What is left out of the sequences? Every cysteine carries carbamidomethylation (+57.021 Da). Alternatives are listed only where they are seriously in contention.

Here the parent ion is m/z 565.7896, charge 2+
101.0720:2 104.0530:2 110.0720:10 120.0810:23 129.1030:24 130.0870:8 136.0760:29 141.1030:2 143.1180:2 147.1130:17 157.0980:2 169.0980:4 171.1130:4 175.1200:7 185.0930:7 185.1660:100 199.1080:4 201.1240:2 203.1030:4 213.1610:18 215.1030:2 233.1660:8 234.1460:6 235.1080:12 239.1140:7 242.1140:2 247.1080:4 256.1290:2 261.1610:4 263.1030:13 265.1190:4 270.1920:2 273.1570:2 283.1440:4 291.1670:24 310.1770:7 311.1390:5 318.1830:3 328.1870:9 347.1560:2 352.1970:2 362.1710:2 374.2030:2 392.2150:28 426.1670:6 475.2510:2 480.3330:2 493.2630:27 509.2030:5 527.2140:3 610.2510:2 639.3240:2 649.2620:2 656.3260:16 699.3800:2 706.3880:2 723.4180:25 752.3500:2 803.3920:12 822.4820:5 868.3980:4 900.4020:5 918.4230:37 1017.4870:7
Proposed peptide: IVDFYTTGSK (very strong)
Mods: none | Theoretical neutral mass: 1129.5655 Da | Explained intensity: 79% | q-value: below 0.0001 | Protein match: RNA-binding protein Vip1 (NCU05488, Q7S6V1) | Organism: Neurospora crassa | Precursor neutral mass: 1129.565 Da
Fragment assignments: 185.1660 [a2] | 918.4230 [y8] | 136.0760 [imm(Y)] | 392.2150 [y4] | 493.2630 [y5] | 291.1670 [y3] | 129.1030 [y1-H2O] | 120.0810 [imm(F)] | 213.1610 [b2] | 147.1130 [y1] | 656.3260 [y6] | 263.1030 [int DF] | 235.1080 [int DF-CO] | 803.3920 [y7] | 328.1870 [b3] | 130.0870 [y1-NH3] | 1017.4870 [y9] | 310.1770 [b3-H2O] | 185.0930 [int TT-H2O] | 234.1460 [y2] | 426.1670 [int DFY] | 311.1390 [int FY] | 265.1190 [int YT] | 203.1030 [int TT] | 247.1080 [int YT-H2O] | 283.1440 [int FY-CO] | 527.2140 [int DFYT] | 475.2510 [b4] | 273.1570 [y3-H2O] | 374.2030 [y4-H2O] | 362.1710 [int VDF] | 215.1030 [int VD] | 347.1560 [int TTGS]

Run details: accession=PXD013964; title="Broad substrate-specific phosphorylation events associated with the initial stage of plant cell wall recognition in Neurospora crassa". Species: Neurospora crassa. Sample details: strain: FGSC 2489; genotype: wild type; medium: Vogel's salts, pre-grown on 2% sucrose; treatment: cellobiose; dose: 0.5%; time: 2 minute. Protease: trypsin. These spectra were measured on Q Exactive.